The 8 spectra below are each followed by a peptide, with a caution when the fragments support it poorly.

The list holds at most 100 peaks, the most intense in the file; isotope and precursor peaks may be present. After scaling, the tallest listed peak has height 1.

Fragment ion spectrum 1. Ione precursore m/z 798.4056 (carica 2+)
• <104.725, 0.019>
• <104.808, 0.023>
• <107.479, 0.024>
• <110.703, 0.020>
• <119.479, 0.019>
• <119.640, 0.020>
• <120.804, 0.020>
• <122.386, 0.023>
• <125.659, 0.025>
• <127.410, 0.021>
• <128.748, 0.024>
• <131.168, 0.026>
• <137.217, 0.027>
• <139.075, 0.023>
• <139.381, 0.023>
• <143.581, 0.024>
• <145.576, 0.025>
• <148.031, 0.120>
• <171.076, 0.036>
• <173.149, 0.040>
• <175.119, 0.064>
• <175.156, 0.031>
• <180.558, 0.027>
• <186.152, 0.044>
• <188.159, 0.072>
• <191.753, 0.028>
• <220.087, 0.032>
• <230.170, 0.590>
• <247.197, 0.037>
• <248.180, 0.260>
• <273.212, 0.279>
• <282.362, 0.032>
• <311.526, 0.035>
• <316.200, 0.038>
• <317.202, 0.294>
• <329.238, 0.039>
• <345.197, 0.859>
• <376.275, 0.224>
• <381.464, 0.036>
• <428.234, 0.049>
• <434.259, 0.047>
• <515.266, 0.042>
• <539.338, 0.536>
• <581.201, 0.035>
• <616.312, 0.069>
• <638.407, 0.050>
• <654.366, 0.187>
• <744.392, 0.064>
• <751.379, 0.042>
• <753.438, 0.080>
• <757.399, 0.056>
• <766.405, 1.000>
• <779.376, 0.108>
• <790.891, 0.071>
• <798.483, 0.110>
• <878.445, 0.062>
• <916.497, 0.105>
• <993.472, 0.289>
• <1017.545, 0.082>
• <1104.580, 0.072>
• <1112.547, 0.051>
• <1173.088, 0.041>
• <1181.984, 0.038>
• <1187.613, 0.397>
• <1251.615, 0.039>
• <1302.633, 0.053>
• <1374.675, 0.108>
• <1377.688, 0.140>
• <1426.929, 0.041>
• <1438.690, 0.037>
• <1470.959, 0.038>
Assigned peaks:
y1 +K[TMT6plex]	376.28
y2 +Y	539.34
y3 +D	654.37
y4 +V	753.44
y5 +Y	916.50
y6 +T	1017.55
y7 +S	1104.58
y8 +M[Oxidation]	1251.62
b1 +[TMT6plex]-N[Deamidated]	345.20
y8-CH4SO	1187.61
b2-CH4SO	428.23
b3-CH4SO	515.27
b4-CH4SO	616.31
b5-CH4SO	779.38
b6-CH4SO	878.45
b7-CH4SO	993.47
a1	317.20
precursor-CH4SO²⁺	766.41
intact tag	230.17
ID: [TMT6plex]-N[Deamidated]M[Oxidation]STYVDYK[TMT6plex], probability 0.90
Mods: a TMT 6/10/11-plex tag on the N-terminus, deamidation on N1, oxidation on M2 and a TMT 6/10/11-plex tag on K9; Chemical formula: C65[13C]8H112N12[15N]2O23S

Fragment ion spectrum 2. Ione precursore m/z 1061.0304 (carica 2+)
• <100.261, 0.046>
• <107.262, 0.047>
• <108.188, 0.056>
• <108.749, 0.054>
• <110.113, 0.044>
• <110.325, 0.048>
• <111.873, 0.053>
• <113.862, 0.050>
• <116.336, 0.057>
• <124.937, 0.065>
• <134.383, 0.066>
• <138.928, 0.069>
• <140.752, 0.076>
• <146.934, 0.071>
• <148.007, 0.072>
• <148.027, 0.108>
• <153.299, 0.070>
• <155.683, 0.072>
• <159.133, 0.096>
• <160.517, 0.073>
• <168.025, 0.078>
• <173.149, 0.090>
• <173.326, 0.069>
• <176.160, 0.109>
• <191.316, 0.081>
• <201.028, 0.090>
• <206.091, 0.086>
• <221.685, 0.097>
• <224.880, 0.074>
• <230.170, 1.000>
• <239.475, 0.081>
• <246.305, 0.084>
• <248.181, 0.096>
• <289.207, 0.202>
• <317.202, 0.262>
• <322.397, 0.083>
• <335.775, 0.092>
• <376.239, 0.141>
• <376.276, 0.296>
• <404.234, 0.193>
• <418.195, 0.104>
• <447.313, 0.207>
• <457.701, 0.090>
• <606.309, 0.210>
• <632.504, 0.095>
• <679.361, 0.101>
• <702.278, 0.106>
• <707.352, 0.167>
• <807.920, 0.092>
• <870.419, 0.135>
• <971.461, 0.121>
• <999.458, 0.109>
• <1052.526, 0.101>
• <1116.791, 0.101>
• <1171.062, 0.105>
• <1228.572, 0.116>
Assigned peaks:
y1 +K[TMT6plex]	376.28
y2 +A	447.31
b4	707.35
b5 +Y	870.42
b6 +E	999.46
a4	679.36
a6	971.46
precursor-NH3²⁺	1052.53
intact tag	230.17
ID: [TMT6plex]-TSW[Dioxidation]AYELDENGFAK[TMT6plex], probability 0.35

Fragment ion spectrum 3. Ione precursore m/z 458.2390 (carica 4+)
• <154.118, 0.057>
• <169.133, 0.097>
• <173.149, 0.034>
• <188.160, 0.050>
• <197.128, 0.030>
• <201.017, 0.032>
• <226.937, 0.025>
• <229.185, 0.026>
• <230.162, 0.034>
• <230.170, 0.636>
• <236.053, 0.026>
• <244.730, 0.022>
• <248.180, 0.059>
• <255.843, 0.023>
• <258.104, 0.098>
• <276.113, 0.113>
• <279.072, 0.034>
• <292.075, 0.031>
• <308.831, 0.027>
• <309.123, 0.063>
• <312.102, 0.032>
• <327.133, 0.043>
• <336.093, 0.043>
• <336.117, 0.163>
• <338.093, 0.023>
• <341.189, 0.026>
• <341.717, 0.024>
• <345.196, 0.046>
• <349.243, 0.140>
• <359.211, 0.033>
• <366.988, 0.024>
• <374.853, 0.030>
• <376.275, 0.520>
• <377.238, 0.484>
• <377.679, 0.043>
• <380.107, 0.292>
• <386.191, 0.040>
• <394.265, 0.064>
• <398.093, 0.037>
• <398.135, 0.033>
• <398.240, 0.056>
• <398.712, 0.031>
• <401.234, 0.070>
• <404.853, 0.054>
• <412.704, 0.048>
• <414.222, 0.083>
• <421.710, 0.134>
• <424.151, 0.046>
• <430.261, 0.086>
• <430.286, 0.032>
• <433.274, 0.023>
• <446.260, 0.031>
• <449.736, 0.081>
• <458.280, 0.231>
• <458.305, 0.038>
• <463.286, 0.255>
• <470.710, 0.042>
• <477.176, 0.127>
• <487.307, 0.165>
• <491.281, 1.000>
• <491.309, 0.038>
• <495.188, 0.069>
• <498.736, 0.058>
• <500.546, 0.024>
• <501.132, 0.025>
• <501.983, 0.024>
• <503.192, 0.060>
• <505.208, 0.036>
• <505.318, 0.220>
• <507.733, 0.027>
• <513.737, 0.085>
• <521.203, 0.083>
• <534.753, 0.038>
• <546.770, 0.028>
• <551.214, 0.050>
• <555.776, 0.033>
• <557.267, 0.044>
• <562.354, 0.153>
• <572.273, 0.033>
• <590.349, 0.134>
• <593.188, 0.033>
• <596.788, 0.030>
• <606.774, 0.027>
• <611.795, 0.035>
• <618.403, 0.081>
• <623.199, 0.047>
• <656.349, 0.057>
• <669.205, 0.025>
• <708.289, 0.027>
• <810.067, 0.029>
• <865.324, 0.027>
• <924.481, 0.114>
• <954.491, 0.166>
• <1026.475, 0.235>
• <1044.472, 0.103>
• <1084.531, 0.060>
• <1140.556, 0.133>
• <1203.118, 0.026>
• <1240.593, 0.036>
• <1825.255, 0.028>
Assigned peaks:
y1 +K[TMT6plex]	376.28
y2 +E	505.32
y3 +I	618.40
y4²⁺ +D[Cation:Ca]	386.19
y5²⁺ +A	421.71
y7 +SD	1044.47
y8²⁺ +V	572.27
y9 +P	1240.59
b1 +[TMT6plex]-F	377.24
b2 +N	491.28
b3 +V	590.35
y2-H2O	487.31
y4-NH3²⁺	377.68
y5-H2O²⁺	412.70
y6-NH3²⁺	470.71
y7-H2O²⁺	513.74
y9-H2O²⁺	611.80
a1	349.24
a2	463.29
a3	562.35
VP-CO internal	169.13
VP internal	197.13
PVSDAD[Cation:Ca] internal	623.20
intact tag	230.17
ID: [TMT6plex]-FNVPVSDADIEK[TMT6plex] and a calcium ion in place of two protons (+37.947 Da), position not fixed by the fragments, probability 0.90

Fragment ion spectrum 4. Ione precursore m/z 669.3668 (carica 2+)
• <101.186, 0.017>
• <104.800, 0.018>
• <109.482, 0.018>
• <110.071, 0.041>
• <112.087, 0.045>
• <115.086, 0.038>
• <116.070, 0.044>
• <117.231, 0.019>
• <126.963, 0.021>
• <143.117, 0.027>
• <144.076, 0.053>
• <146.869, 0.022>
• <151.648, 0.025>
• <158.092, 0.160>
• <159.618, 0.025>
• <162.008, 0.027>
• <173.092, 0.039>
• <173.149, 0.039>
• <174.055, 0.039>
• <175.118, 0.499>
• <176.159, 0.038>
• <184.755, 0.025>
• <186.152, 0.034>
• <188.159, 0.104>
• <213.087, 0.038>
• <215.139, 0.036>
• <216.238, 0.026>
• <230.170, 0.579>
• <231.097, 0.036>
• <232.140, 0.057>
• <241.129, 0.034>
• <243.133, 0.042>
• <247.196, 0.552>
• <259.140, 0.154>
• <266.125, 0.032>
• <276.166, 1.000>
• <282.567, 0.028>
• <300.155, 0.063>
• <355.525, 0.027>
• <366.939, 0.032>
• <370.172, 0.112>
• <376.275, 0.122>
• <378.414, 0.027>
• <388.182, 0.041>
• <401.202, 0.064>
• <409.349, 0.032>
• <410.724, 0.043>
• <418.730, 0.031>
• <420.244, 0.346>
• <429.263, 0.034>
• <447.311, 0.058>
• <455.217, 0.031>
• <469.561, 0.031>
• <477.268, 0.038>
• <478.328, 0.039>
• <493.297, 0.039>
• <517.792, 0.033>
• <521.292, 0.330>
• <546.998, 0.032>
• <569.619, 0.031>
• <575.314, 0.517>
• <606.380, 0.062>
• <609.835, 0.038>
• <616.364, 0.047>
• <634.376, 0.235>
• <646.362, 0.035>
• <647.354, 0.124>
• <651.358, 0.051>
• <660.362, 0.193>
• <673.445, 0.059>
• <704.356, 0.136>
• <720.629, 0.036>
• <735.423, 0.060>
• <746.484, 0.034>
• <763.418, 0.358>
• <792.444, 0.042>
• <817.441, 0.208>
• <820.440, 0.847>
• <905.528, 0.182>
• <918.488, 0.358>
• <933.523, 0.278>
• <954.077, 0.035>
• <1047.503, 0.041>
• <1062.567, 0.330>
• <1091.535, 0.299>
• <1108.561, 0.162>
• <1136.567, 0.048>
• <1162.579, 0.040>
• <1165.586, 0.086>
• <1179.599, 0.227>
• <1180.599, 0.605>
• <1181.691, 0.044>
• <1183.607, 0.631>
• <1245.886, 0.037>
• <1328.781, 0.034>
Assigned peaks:
y1 +R	175.12
y2 +T	276.17
y5 +GIE	575.31
y6 +E	704.36
y7 +I	817.44
y8 +T	918.49
b1 +[TMT6plex]-W[Trp->Kynurenin]	420.24
b2 +T	521.29
b3 +I	634.38
b4 +E	763.42
b5 +G	820.44
b6 +I	933.52
b7 +E	1062.57
y1-NH3	158.09
y2-NH3	259.14
y3-NH3	388.18
b3-H2O	616.36
a2	493.30
a3	606.38
a4	735.42
a5	792.44
a6	905.53
precursor-H2O²⁺	660.36
ET-H2O internal	213.09
TI internal	215.14
ET internal	231.10
IE internal	243.13
IEG internal	300.16
TIEG internal	401.20
immonium R-NH3	112.09
intact tag	230.17
ID: [TMT6plex]-W[Trp->Kynurenin]TIEGIETR, probability 0.90
Mods: a TMT 6/10/11-plex tag on the N-terminus and oxidation to kynurenine on W1; Chemical formula: C56[13C]4H97N14[15N]O19; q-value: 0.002

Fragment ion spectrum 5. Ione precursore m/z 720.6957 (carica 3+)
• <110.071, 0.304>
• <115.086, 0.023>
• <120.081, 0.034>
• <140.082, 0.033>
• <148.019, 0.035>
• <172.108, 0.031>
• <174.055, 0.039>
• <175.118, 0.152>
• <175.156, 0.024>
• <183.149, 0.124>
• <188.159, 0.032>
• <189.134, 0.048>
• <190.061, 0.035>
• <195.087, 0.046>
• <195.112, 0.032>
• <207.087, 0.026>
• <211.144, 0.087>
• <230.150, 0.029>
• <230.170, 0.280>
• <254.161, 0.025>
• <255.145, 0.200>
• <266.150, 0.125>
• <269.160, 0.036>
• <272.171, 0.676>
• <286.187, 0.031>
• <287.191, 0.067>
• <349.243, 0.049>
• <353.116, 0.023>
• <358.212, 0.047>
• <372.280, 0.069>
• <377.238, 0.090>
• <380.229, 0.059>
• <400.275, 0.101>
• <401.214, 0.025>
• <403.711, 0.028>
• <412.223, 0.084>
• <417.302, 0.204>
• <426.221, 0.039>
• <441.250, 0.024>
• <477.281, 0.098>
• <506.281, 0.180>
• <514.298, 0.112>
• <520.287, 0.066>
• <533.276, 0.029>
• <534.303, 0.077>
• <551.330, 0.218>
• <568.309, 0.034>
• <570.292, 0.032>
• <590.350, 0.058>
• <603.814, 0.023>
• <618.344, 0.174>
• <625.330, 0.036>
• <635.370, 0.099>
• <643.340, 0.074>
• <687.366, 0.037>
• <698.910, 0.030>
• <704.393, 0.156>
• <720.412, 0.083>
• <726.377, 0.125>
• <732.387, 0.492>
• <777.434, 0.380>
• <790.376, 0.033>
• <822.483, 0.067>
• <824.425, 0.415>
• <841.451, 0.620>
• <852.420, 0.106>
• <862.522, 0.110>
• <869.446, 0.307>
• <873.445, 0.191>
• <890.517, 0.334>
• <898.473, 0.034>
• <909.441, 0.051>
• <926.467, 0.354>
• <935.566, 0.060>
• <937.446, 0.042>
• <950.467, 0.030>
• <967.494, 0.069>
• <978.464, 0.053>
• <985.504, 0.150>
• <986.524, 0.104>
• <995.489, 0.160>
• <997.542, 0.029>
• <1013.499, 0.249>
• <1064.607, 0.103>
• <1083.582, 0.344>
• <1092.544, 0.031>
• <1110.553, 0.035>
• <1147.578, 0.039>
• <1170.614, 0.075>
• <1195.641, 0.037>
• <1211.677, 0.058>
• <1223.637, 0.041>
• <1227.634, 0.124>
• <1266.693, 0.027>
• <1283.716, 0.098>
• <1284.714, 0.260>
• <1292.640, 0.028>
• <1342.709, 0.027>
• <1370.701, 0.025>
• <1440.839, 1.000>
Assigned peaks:
y1 +R	175.12
y2 +P	272.17
y3 +E	401.21
y4 +I	514.30
y5 +E	643.34
y6 +M[Oxidation]	790.38
y7 +F	937.45
y9 +PL	1147.58
b1 +[TMT6plex]-G	287.19
b2 +I	400.28
b3 +W[Dioxidation]	618.34
b4 +N	732.39
b5 +H	869.45
b6 +G	926.47
b7 +S	1013.50
b8 +P	1110.55
b9 +L	1223.64
b10 +F	1370.70
y2-H2O	254.16
y2-NH3	255.15
y5-H2O	625.33
y6-CH4SO	726.38
y7-CH4SO	873.45
y8-CH4SO	986.52
y9-CH4SO	1083.58
y10-CH4SO	1170.61
y11-CH4SO	1227.63
b5-NH3	852.42
b5-H2O²⁺	426.22
b6-NH3	909.44
b7-H2O	995.49
b8-H2O	1092.54
b9-NH3²⁺	603.81
a2	372.28
a3	590.35
a4	704.39
a5	841.45
a6	898.47
a7	985.50
a9	1195.64
a10	1342.71
PLF internal	358.21
immonium H	110.07
immonium F	120.08
intact tag	230.17
ID: [TMT6plex]-GIW[Dioxidation]NHGSPLFM[Oxidation]EIEPR, probability 0.90
Mods: a TMT 6/10/11-plex tag on the N-terminus, dioxidation on W3 and oxidation on M11; Chemical formula: C94[13C]4H147N24[15N]O28S; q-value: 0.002

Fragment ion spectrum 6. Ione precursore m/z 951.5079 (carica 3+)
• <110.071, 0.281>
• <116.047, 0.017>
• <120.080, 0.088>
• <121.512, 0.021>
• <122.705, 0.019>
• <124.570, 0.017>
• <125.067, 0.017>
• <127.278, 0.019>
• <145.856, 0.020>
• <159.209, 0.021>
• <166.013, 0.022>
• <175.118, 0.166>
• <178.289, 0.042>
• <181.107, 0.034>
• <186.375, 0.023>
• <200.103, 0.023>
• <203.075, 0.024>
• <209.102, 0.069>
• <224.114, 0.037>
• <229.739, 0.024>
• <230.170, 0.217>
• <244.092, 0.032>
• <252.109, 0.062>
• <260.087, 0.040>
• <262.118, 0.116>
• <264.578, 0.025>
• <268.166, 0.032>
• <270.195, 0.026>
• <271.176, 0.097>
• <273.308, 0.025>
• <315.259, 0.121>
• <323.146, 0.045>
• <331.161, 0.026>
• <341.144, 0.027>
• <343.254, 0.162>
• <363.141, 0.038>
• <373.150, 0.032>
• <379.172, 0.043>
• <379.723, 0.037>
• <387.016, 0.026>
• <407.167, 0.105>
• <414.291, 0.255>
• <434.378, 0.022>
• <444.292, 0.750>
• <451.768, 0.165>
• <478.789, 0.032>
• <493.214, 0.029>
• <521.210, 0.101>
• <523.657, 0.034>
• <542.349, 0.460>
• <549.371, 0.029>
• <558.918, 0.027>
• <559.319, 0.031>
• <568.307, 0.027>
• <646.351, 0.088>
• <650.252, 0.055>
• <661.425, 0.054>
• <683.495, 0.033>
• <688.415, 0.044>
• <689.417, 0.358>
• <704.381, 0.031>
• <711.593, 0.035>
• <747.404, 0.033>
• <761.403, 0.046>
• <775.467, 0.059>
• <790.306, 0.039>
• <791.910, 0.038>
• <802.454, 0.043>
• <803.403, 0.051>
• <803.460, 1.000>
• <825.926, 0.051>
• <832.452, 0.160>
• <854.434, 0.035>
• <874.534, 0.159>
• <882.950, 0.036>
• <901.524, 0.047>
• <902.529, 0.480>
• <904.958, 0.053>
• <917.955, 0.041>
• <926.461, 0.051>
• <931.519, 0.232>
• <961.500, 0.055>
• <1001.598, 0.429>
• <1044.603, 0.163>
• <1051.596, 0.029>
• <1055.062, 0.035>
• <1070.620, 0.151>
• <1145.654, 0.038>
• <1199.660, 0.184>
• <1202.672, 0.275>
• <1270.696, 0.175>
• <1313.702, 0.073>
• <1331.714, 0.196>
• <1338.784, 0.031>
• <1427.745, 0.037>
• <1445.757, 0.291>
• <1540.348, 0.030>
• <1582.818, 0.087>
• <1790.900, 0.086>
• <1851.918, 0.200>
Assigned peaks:
y1 +R	175.12
y4 +GVI	444.29
y5 +D	559.32
y6 +S	646.35
y8 +SV	832.45
y9 +V	931.52
y10 +I	1044.60
y11 +T	1145.65
y12 +G	1202.67
y13 +E	1331.71
y14 +N	1445.76
y15 +H	1582.82
y15²⁺	791.91
y18 +S[Dehydrated]EA	1851.92
y18²⁺	926.46
b1 +[TMT6plex]-I	343.25
b2 +A	414.29
b3 +Q	542.35
b4 +F	689.42
b5 +N	803.46
b6 +V	902.53
b7 +V	1001.60
b8 +S[Dehydrated]	1070.62
b9 +E	1199.66
b10 +A	1270.70
b11²⁺ +H	704.38
b12²⁺ +N	761.40
b13²⁺ +E	825.93
b14²⁺ +G	854.43
b15²⁺ +T	904.96
b16²⁺ +I	961.50
y2-NH3	271.18
y13-H2O	1313.70
y14-H2O	1427.75
y17-H2O²⁺	882.95
y18-NH3²⁺	917.96
b15-H2O	1790.90
a1	315.26
a4	661.43
a5	775.47
a6	874.53
AH-CO internal	181.11
AQ internal	200.10
AH internal	209.10
HN-CO internal	224.11
NE internal	244.09
HN internal	252.11
SDG internal	260.09
FN internal	262.12
VVS[Dehydrated] internal	268.17
AHN internal	323.15
S[Dehydrated]EAH internal	407.17
immonium H	110.07
immonium F	120.08
intact tag	230.17
ID: [TMT6plex]-IAQFNVVS[Dehydrated]EAHNEGTIVSVSDGVIR, probability 0.70 / [TMT6plex]-IAQFNVVSE[Dehydrated]AHNEGTIVSVSDGVIR, probability 0.15

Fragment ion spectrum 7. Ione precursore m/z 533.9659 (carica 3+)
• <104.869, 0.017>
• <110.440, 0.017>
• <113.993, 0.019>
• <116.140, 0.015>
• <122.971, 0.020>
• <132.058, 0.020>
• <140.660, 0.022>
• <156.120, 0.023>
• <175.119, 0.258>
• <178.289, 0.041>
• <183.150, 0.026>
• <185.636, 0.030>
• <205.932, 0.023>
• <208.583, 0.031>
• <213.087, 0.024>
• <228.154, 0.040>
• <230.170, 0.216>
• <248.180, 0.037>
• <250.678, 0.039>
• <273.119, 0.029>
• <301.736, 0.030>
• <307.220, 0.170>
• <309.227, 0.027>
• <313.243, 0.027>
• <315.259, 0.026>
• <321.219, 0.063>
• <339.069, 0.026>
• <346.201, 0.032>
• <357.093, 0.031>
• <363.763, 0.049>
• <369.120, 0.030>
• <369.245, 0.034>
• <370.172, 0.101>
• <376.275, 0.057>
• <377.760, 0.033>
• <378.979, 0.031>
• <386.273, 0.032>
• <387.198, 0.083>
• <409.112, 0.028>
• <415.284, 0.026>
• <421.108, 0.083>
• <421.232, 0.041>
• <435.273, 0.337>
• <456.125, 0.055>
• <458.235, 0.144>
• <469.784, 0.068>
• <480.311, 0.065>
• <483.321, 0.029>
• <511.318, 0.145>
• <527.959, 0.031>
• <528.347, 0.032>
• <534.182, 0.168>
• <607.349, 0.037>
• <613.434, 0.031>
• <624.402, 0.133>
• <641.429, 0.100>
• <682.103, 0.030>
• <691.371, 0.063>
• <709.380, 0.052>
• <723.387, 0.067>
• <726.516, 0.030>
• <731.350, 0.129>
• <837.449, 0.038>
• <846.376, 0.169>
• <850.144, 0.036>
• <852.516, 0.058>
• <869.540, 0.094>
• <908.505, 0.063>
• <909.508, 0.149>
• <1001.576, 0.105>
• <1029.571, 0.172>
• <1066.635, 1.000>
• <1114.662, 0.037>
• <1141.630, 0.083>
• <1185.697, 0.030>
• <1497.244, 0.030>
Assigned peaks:
y1 +R	175.12
y3 +PD	387.20
y4 +A	458.24
y6 +C[Carbamidomethyl]L	731.35
y7 +D	846.38
b1 +[TMT6plex]-R	386.27
b3 +AA	528.35
b4 +L	641.43
b4²⁺	321.22
b5²⁺ +I	377.76
b6 +D	869.54
b6²⁺	435.27
b7 +C[Carbamidomethyl]	1029.57
b9²⁺ +LA	607.35
y2-NH3	273.12
y3-NH3	370.17
b3-NH3	511.32
b4-NH3	624.40
b5-NH3²⁺	369.25
b6-NH3	852.52
a4	613.43
a7	1001.58
precursor-H2O³⁺	527.96
intact tag	230.17
ID: [TMT6plex]-RAALIDC[Carbamidomethyl]LAPDR, probability 0.99
Mods: a TMT 6/10/11-plex tag on the N-terminus and carbamidomethylation on C7; Chemical formula: C65[13C]4H119N20[15N]O20S; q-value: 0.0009

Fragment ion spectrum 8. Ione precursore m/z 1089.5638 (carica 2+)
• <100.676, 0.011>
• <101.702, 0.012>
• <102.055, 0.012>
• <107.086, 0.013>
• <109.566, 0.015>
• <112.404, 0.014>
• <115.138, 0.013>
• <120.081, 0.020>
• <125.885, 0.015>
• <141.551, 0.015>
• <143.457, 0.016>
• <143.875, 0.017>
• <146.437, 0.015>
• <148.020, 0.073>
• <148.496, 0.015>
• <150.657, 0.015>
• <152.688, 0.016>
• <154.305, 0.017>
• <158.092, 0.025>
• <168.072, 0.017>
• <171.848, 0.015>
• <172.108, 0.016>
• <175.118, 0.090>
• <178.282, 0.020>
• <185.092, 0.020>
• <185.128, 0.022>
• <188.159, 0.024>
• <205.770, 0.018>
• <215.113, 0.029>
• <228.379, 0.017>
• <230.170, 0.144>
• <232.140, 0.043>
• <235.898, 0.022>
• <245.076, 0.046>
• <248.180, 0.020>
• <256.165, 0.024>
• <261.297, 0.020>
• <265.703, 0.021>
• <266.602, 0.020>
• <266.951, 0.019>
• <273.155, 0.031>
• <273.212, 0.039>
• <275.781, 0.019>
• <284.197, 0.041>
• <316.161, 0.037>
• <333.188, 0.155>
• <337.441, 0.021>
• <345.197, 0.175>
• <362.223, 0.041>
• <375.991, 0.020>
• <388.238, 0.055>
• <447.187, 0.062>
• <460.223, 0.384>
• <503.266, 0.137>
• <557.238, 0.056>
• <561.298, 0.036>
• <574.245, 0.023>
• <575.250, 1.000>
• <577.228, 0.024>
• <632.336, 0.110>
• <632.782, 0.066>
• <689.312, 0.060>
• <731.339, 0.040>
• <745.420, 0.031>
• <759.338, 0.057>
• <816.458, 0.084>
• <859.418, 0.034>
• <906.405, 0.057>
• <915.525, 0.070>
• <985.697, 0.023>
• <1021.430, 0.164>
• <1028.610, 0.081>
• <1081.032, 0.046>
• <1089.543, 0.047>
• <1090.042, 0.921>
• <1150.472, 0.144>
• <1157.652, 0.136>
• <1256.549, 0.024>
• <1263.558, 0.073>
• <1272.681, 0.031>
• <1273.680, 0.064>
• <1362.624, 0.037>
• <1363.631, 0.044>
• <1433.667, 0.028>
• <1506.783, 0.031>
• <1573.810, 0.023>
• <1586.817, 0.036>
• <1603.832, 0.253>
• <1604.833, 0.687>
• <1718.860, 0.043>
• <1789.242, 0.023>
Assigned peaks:
y1 +R	175.12
y2 +G	232.14
y3 +T	333.19
y5 +VE	561.30
y6 +A	632.34
y7 +L	745.42
y8 +A	816.46
y9 +V	915.53
y10 +L	1028.61
y11 +E	1157.65
y12 +D	1272.68
y14 +SF	1506.78
y15 +P	1603.83
y16 +N[Deamidated]	1718.86
b1 +[TMT6plex]-D	345.20
b2 +D	460.22
b3 +N[Deamidated]	575.25
b5 +PS	759.34
b6 +F	906.41
b7 +D	1021.43
b8 +E	1150.47
b9 +L	1263.56
b10 +V	1362.62
b11 +A	1433.67
y1-NH3	158.09
y2-NH3	215.11
y3-NH3	316.16
y15-NH3	1586.82
b3-H2O	557.24
a5	731.34
precursor-NH3²⁺	1081.03
precursor²⁺	1089.54
PS internal	185.09
AL internal	185.13
DE internal	245.08
ALA internal	256.17
LVA internal	284.20
N[Deamidated]PSF internal	447.19
PSFDEL internal	689.31
immonium E	102.06
immonium F	120.08
intact tag	230.17
b10 M+1	1363.63
ID: [TMT6plex]-DDN[Deamidated]PSFDELVALAVETGR, probability 0.90
Mods: a TMT 6/10/11-plex tag on the N-terminus and deamidation on N3; Chemical formula: C91[13C]4H149N22[15N]O35

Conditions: Digestion was done with trypsin. These spectra were measured on Orbitrap Fusion Lumos.